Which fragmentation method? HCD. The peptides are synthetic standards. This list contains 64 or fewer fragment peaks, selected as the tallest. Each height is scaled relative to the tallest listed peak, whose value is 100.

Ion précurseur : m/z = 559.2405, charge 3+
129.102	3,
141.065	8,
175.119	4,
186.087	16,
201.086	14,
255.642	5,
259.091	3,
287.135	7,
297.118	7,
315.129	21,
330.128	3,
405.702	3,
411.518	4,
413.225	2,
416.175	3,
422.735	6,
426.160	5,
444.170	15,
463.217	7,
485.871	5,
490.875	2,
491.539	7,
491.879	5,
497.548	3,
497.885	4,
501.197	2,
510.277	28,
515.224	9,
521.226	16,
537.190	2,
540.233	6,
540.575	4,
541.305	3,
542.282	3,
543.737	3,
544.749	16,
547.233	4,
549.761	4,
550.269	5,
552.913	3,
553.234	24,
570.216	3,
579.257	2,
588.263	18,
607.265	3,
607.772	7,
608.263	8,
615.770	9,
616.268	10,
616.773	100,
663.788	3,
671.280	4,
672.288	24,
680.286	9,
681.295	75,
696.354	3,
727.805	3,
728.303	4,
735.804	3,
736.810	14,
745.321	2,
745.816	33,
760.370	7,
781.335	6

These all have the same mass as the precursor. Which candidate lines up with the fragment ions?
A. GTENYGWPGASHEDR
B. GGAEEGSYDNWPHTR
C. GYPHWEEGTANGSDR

B, peptide GGAEEGSYDNWPHTR.

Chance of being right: 99%
Peaks accounted for: {"y1": 175.119, "b3": 186.087, "int. AE": 201.086, "y4^2": 255.642, "int. EE": 259.091, "a4": 287.135, "b4-18": 297.118, "b4": 315.129, "int. AEE": 330.128, "y6^2": 405.702, "y3": 413.225, "a5": 416.175, "b5-18": 426.160, "b5": 444.170, "y7^2": 463.217, "y12^3": 497.548, "y12^3 isotope": 497.885, "b6": 501.197, "y4": 510.277, "y13^3": 521.226, "y14^3": 540.233, "y8^2": 544.749, "parent-18^3": 553.234, "b7-18": 570.216, "y9-18^2": 579.257, "y9^2": 588.263, "y10-18^2": 607.772, "y10-17^2": 608.263, "y10^2": 616.773, "y11-18^2": 672.288, "y11^2": 681.295, "y5": 696.354, "y12-18^2": 736.810, "y12^2": 745.816, "y13^2": 781.335}